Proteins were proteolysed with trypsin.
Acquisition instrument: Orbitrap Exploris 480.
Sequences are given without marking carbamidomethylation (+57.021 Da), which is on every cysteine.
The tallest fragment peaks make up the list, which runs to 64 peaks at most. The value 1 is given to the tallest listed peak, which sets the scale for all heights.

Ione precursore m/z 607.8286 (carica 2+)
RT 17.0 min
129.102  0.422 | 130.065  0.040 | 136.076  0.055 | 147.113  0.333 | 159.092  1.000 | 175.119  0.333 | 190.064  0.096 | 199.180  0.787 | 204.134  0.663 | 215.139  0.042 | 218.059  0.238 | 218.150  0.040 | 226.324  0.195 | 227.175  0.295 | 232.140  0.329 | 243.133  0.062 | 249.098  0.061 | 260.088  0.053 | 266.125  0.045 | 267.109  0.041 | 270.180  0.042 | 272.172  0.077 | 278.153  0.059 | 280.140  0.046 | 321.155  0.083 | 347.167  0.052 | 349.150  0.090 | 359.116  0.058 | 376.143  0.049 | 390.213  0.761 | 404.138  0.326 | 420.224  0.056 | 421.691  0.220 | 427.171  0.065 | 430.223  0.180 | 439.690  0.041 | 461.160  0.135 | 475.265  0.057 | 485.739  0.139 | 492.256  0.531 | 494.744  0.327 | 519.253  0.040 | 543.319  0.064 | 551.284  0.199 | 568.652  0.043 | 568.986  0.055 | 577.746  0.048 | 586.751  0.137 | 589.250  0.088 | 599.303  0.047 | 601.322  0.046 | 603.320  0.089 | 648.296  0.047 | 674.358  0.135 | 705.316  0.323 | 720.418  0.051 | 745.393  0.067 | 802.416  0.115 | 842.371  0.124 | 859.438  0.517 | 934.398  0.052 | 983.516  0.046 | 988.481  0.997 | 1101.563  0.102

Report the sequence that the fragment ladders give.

The precursor ion at m/z 607.8286 carries charge 2+, so its neutral mass is 1213.643 Da.

y ladder, starting at 19.018 for water plus a proton, read from the C-terminus:
y1 175.119: +156.101 = R
y2 232.140: +57.021 = G
y3 347.167: +115.027 = D
y4 475.265: +128.098 = K
y5 603.320: +128.055 = Q
y6 674.358: +71.038 = A
y7 745.393: +71.035 = A
y8 802.416: +57.023 = G
y9 859.438: +57.022 = G
y10 988.481: +129.043 = E
y11 1101.563: +113.082 = L/I
Remaining mass between the last y ion and MH+: 113.09 = L/I

b-ion series, N-terminus onward, starting at 1.007 (a proton):
b2 227.175: +226.168 = perhaps L/I + L/I
b? 983.516: +756.341 = residues left unassigned
Interval from the last b ion to the full peptide (MH+ less H2O): 213.12 = maybe G + R, or N + V; order not shown

Calculated mass 1213.641 Da; matched peptide IIEGGAAQKDGR. Caveat: nothing in these steps tells L from I.

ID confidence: very strong, 99%
Marked peaks:
y1: 175.119
a2: 199.180
IE-CO internal: 215.139
b2: 227.175
y2: 232.140
IE internal: 243.133
y3: 347.167
y9²⁺: 430.223
y4: 475.265
y10-H2O²⁺: 485.739
b10²⁺: 492.256
y10²⁺: 494.744
y11²⁺: 551.284
y5: 603.320
y6: 674.358
y7: 745.393
y8: 802.416
y9: 859.438
b10: 983.516
y10: 988.481
y11: 1101.563